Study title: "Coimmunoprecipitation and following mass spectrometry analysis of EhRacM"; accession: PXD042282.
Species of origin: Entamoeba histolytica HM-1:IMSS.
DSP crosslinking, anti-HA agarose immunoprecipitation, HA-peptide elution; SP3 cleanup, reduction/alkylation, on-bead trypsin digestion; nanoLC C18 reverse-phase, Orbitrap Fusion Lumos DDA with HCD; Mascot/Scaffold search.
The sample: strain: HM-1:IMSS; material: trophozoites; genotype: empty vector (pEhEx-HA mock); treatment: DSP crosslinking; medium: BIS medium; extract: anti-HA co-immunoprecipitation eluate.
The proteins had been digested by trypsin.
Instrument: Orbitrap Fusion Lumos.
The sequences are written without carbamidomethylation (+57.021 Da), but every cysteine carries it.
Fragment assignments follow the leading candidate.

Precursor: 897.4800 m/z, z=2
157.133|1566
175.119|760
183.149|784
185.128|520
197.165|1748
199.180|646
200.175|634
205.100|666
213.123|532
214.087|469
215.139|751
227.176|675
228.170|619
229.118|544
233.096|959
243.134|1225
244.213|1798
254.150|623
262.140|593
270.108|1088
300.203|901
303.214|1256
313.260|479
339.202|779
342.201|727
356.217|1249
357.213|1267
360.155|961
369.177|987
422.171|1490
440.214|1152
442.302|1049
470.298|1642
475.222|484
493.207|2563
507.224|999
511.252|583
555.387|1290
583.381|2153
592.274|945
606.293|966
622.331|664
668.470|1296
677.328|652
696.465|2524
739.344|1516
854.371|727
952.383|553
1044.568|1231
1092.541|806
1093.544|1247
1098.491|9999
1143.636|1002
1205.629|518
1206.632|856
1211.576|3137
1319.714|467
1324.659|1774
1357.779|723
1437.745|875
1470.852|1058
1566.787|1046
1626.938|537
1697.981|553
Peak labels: y2 +DK at 262.140, y3 +C at 422.171, y4 +A at 493.207, y5 +V at 592.274, y6 +F at 739.344, y7 +D at 854.371, y9 +PF at 1098.491, y10 +L at 1211.576, y10^2+ at 606.293, y11 +L at 1324.659, y12 +I at 1437.745, y13 +E at 1566.787, b2 +KV at 228.170, b3 +E at 357.213, b4 +I at 470.298, b5 +L at 583.381, b6 +L at 696.465, b3-18 at 339.202, a2 at 200.175, a4 at 442.302, a5 at 555.387, a6 at 668.470, int IL-28 at 199.180, int EI-28 at 215.139, int IL at 227.176, int VE at 229.118, int EI at 243.134, int VEI at 342.201, int EIL at 356.217, int PFD at 360.155, int PFDF at 507.224, int PFDFVA at 677.328
Ranking:
  KVEILLPFDFVACDK (0.99)
Formula: C84H132N18O23S | Theoretical neutral mass: 1792.9433 Da | Mass error: +1.2 ppm | Share of listed intensity explained: 63% | Cleavages seen: 11 of 14 | Protein match: Phosphoglycerate kinase (EHI_188180, C4M192) | Species: Entamoeba histolytica | Order not fixed by the main ion series: K1-V2, P7-F8, D14-K15